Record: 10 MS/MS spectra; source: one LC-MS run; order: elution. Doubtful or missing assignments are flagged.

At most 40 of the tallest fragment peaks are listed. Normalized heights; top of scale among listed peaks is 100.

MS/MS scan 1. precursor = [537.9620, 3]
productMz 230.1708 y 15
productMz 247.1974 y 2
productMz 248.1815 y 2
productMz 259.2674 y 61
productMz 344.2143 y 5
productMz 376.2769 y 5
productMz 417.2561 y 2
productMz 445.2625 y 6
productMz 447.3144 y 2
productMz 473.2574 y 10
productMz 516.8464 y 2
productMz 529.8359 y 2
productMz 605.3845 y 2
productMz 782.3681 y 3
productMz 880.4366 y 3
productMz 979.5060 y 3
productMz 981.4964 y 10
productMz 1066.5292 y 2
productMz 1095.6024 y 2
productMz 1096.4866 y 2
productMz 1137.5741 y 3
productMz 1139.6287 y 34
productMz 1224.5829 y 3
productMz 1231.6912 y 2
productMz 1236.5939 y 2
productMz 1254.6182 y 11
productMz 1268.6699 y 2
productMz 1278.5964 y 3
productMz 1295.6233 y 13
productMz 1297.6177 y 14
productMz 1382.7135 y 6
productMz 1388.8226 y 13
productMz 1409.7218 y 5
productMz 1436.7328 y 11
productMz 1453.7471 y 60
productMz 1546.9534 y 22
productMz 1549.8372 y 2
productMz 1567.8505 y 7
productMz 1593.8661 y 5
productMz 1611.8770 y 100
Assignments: -
Putative peptide: unidentified

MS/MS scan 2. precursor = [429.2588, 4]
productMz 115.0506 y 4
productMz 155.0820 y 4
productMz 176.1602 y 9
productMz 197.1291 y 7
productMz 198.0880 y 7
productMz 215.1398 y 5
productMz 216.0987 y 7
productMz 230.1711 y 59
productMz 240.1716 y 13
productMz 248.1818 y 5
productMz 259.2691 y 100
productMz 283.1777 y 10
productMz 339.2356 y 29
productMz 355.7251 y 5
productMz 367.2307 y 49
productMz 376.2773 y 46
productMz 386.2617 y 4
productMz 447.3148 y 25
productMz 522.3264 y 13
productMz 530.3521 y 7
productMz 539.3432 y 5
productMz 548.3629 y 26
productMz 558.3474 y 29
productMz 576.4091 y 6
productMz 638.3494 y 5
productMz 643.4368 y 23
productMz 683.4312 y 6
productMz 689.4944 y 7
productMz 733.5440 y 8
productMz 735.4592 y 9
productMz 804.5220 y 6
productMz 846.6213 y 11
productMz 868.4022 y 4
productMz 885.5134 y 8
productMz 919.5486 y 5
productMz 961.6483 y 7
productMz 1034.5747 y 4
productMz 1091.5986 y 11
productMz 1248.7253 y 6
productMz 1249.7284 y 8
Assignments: {"y1": 376.2773, "y2": 733.5440, "y3": 846.6213, "y4": 961.6483, "y7": 1248.7253, "b1": 367.2307, "b4": 638.3494, "b6": 868.4022, "a1": 339.2356, "tag ion": 230.1711, "y7 isotope": 1249.7284}
Putative peptide: [+229.1629]-HVGDDDLK[+229.1629]K[+229.1629] (prob. 99%)
Chemical formula: C67[13C]12H131N16[15N]3O22 | Calculated monoisotopic mass: 1713.0030 Da | Error: +1.8 ppm | Bonds covered: 7 of 8 | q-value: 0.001 | Protein's organism: Bacillus subtilis | Peptide ends: one end was not made by the enzyme

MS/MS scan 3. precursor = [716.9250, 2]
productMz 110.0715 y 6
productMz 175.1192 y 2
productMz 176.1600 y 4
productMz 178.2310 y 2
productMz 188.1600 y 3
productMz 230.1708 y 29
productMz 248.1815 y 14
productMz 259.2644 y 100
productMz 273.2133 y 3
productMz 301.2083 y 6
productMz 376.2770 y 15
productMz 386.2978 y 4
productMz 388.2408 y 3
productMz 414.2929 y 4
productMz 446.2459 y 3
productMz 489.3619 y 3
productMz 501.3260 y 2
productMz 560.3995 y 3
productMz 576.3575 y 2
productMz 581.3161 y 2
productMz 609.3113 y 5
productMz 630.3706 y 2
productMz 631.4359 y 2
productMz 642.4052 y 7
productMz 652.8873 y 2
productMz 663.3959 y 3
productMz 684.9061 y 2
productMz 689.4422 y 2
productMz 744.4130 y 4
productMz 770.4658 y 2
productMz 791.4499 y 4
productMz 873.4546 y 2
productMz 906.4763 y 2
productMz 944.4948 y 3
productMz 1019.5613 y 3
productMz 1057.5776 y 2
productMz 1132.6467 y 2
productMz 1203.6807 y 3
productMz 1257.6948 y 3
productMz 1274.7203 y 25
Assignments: {"y1": 376.2770, "y2": 489.3619, "y3": 560.3995, "y4": 689.4422, "y8": 1132.6467, "b1": 301.2083, "b2": 388.2408, "b3": 501.3260, "b4": 630.3706, "b5": 744.4130, "b6": 873.4546, "b7": 944.4948, "b8": 1057.5776, "a1": 273.2133, "tag ion": 230.1708}
Putative peptide: [+229.1629]-ASLQ[+0.9840]NEAIK[+229.1629] (prob. 85%); else [+229.1629]-ASLQN[+0.9840]EAIK[+229.1629] (prob. 15%)
Chemical formula: C57[13C]8H111N13[15N]2O20 | Calculated monoisotopic mass: 1431.8339 Da | Error: +1.1 ppm | Bonds covered: 8 of 8 | Protein's organism: Bacillus subtilis

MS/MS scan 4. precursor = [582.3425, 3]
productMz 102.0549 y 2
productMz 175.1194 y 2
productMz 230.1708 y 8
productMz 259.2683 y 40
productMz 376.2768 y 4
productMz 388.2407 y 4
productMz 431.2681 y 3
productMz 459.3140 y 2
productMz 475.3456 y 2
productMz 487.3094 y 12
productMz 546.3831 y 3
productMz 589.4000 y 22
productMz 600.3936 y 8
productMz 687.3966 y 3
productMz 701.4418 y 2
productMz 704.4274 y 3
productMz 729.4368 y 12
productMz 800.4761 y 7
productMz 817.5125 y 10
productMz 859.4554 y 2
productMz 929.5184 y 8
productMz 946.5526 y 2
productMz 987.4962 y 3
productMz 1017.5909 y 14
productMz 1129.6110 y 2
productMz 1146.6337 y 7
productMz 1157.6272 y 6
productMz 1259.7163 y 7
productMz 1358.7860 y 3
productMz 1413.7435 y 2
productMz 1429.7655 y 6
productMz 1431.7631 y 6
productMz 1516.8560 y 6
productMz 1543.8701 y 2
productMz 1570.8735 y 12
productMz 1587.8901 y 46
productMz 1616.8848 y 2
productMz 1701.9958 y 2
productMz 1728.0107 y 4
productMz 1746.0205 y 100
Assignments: {"y1": 376.2768, "y2": 475.3456, "y3": 546.3831, "b7": 987.4962, "E immonium": 102.0549, "tag ion": 230.1708}
Putative peptide: [+229.1629]-ITENN[+0.9840]GQLVAVK[+229.1629] (prob. 60%)

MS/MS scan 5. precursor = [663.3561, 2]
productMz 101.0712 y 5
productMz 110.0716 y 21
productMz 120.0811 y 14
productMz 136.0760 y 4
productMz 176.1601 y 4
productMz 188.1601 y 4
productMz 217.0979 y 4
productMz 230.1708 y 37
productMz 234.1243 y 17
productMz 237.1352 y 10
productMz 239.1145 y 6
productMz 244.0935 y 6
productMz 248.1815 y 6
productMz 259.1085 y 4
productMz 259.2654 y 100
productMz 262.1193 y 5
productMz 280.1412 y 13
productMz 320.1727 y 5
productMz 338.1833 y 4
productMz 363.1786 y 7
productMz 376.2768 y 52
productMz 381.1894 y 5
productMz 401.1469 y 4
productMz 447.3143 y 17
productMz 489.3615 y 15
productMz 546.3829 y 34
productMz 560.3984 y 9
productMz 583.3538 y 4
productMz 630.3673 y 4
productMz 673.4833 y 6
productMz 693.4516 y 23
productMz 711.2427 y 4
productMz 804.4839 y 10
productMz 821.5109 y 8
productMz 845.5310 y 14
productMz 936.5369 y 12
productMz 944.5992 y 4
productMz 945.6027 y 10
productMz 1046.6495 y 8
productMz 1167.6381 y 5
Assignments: {"y1": 376.2768, "y2": 489.3615, "y3": 546.3829, "y4": 693.4516, "y5": 821.5109, "y6": 936.5369, "b2": 262.1193, "y5-NH3": 804.4839, "a2": 234.1243, "Q immonium": 101.0712, "F immonium": 120.0811, "tag ion": 230.1708}
Putative peptide: NFQDQFGLK[+229.1629] (prob. 99%)
Chemical formula: C58[13C]4H93N14[15N]O17 | Calculated monoisotopic mass: 1324.6978 Da | Error: -0.1 ppm | Bonds covered: 7 of 8 | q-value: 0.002 | Protein's organism: Bacillus subtilis

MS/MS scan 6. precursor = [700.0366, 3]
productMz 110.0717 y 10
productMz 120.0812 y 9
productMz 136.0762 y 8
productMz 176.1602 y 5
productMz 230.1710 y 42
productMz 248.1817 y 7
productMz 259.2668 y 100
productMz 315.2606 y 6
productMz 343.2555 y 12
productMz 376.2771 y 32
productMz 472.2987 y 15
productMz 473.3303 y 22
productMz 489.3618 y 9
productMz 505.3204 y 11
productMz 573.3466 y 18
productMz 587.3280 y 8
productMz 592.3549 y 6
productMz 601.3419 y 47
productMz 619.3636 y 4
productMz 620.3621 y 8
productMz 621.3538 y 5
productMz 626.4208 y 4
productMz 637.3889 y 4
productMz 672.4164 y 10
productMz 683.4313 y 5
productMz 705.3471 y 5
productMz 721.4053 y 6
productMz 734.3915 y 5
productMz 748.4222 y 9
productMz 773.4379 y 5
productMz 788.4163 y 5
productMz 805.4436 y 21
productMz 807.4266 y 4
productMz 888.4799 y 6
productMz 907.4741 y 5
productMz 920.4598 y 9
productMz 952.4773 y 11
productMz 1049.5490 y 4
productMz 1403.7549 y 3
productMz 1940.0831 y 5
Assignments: {"y1": 376.2771, "y2": 505.3204, "y3": 619.3636, "y4": 734.3915, "y6": 920.4598, "b1": 343.2555, "b3": 620.3621, "b4": 748.4222, "b5": 805.4436, "b6": 952.4773, "b5-NH3": 788.4163, "b6-CH4SO": 888.4799, "a1": 315.2606, "precursor^2+": 1049.5490, "Y immonium": 136.0762, "tag ion": 230.1710}
Putative peptide: [+229.1629]-LYNQGM[+15.9949]ILGEN[+0.9840]NEK[+229.1629] (prob. 85%); else [+229.1629]-LYNQGM[+15.9949]ILGENN[+0.9840]EK[+229.1629] (prob. 15%)
Chemical formula: C85[13C]8H150N20[15N]2O30S | Calculated monoisotopic mass: 2097.0818 Da | Error: +2.9 ppm | Bonds covered: 10 of 13 | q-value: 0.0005 | Protein's organism: Bacillus subtilis

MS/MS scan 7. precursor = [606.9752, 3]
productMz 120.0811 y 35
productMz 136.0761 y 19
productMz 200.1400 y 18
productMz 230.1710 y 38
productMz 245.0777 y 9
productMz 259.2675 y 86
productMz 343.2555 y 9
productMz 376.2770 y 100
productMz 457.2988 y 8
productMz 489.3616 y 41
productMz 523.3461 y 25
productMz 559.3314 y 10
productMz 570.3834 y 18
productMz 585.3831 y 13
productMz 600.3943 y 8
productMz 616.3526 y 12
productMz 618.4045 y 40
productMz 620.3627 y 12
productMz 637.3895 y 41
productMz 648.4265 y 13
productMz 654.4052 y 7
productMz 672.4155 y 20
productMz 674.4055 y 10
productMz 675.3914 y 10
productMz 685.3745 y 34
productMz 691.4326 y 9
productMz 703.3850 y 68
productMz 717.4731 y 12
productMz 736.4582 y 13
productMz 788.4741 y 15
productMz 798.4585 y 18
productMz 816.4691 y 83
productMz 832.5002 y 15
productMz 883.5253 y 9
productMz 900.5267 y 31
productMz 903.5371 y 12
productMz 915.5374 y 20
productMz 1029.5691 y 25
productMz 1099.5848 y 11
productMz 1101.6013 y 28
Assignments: {"y1": 376.2770, "y2": 523.3461, "y3": 637.3895, "y4": 736.4582, "y5": 883.5253, "y3-NH3": 620.3627, "y6-NH3": 1029.5691, "a2": 200.1400, "F immonium": 120.0811, "Y immonium": 136.0761, "tag ion": 230.1710}
Putative peptide: NIDETAEYFVNFK[+229.1629] (prob. 90%)
Chemical formula: C81[13C]4H124N17[15N]O26 | Calculated monoisotopic mass: 1817.9039 Da | Error: -0.1 ppm | Bonds covered: 5 of 12 | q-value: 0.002 | Protein's organism: Bacillus subtilis

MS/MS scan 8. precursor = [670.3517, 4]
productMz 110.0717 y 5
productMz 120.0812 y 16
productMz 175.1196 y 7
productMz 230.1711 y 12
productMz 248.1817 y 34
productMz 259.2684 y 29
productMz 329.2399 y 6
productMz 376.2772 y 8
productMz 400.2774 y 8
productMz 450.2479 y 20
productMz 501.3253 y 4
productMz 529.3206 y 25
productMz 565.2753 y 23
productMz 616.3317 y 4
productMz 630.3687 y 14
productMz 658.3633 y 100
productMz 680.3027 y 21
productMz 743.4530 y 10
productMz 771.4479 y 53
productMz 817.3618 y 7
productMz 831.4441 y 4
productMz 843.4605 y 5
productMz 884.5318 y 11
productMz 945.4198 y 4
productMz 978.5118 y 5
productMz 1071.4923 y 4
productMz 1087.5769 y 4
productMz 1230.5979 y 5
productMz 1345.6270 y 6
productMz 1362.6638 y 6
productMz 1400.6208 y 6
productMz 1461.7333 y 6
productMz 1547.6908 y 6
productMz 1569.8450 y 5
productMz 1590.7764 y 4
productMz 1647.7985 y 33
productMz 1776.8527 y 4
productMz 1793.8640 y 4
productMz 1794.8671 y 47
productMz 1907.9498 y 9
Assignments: {"y1": 175.1196, "b2": 400.2774, "b3": 529.3206, "b4": 658.3633, "b5": 771.4479, "a3": 501.3253, "a4": 630.3687, "a5": 743.4530, "tag ion": 230.1711}
Putative peptide: [+229.1629]-AVQ[+0.9840]ELEDM[+15.9949]GAQVQVLSLDLTDR with an M+2 precursor (prob. 30%)

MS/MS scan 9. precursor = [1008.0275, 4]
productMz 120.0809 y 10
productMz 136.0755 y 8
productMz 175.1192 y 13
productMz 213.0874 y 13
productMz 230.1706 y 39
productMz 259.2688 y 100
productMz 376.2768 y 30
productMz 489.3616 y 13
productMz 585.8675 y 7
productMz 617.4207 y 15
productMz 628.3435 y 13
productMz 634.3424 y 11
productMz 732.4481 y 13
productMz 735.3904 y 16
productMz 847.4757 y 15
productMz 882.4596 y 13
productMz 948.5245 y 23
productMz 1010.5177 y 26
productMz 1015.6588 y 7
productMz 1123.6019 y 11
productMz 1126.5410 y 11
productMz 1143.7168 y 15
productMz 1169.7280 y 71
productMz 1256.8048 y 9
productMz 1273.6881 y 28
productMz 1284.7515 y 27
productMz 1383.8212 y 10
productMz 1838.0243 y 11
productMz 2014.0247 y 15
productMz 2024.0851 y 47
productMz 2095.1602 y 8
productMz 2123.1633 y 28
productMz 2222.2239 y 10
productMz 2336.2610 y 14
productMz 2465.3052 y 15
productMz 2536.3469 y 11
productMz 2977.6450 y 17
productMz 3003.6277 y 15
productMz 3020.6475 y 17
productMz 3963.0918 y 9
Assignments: {"y1": 376.2768, "y2": 489.3616, "y3": 617.4207, "y4": 732.4481, "y5": 847.4757, "y6": 948.5245, "y9": 1273.6881, "b3": 634.3424, "b4": 735.3904, "b5": 882.4596, "b6": 1010.5177, "b7": 1123.6019, "b11": 1838.0243, "b13": 2024.0851, "b14": 2123.1633, "b15": 2222.2239, "b16": 2336.2610, "b17": 2465.3052, "b18": 2536.3469, "y9-H2O^2+": 628.3435, "a14": 2095.1602, "int PD": 213.0874, "F immonium": 120.0809, "tag ion": 230.1706}
Putative peptide: [+229.1629]-QFETFQILN[+0.9840]EK[+229.1629]GEVVNEAAM[+15.9949]PDLTDDQLK[+229.1629] with an M+2 precursor (prob. 90%)
Chemical formula: C169[13C]12H287N38[15N]3O59S | Calculated monoisotopic mass: 4026.0752 Da | Bonds covered: 19 of 28 | Protein's organism: Bacillus subtilis

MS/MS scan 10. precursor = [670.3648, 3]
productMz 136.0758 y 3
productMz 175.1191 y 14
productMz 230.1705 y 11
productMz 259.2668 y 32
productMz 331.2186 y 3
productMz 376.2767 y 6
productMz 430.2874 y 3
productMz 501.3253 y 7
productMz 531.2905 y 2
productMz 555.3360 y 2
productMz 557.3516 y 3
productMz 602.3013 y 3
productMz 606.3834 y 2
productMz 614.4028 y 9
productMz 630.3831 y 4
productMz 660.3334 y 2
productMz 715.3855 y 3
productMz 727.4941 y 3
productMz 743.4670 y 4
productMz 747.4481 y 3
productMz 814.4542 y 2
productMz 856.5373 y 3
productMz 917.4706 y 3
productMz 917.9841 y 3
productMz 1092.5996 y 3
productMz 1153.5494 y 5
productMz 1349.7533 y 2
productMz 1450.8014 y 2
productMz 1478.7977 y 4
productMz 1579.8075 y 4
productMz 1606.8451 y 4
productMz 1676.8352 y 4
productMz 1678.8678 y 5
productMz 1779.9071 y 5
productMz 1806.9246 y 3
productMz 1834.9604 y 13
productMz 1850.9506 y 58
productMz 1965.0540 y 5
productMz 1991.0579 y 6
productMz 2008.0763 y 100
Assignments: -
Putative peptide: no peptide assigned

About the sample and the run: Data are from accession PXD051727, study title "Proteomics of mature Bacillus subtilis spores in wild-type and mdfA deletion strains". The origin of the sample is Bacillus subtilis PY79. Experimental condition: strain: PY79; material: mature spores; extract: high pH reversed-phase peptide fraction; fraction: 3. Proteins were subjected to digestion with trypsin. Acquired on Orbitrap Fusion.